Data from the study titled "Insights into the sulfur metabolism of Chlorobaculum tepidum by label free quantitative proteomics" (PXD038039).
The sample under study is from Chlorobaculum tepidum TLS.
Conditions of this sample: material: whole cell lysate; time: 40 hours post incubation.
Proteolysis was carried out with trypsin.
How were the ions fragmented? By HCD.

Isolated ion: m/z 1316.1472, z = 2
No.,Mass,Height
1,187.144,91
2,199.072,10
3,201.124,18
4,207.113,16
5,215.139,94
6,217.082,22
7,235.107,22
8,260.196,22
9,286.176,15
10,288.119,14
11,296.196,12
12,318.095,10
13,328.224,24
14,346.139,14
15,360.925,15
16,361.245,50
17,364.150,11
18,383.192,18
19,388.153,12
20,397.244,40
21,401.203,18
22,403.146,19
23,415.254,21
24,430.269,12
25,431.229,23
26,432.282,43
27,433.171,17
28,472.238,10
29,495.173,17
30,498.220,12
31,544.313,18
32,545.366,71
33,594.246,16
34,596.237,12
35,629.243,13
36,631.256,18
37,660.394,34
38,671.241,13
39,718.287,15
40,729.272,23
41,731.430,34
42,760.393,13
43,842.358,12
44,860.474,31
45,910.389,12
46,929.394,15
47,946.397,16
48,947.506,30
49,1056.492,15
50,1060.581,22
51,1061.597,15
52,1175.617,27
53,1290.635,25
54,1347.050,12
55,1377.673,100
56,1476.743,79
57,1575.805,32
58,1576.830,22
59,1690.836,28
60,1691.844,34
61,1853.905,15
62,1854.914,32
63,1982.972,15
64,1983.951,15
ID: TLLSFSEYDVVSDDLSEADLATIK - 0.99
Molecular formula: C116H183N25O44 | Precursor error: -2.0 ppm | Backbone bonds with an ion: 19 of 23 | Protein: Uncharacterized protein (CT0027, Q8KGE1) | Measured neutral mass: 2630.280 Da | Order not fixed by the main ion series: T1-L2, F5-E7, I23-K24
Peak labels: 1377.673: y13 | 215.139: b2 | 187.144: a2 | 1476.743: y14 | 545.366: y5 | 361.245: y3 | 432.282: y4 | 397.244: b4-H2O | 731.430: y7 | 1691.844: y16 M+1 | 660.394: y6 | 1854.914: y17 M+1 | 1575.805: y15 | 860.474: y8 | 947.506: y9 | 1690.836: y16 | 1175.617: y11 | 1290.635: y12 | 328.224: b3 | 1060.581: y10 | 217.082: int(SE) | 260.196: y2 | 235.107: int(SF) | 415.254: b4 | 403.146: int(SEAD) | 544.313: b5-H2O | 401.203: int(DVVS) | 201.124: int(LS) | 495.173: int(SEYD) | 207.113: int(SF-CO) | 286.176: int(VVS) | 1853.905: y17 | 1056.492: b9 | 346.139: int(FSE-H2O) | 288.119: int(SEA) | 760.393: b7-H2O | 364.150: int(FSE) | 199.072: int(SE-H2O) | 318.095: int(SDD)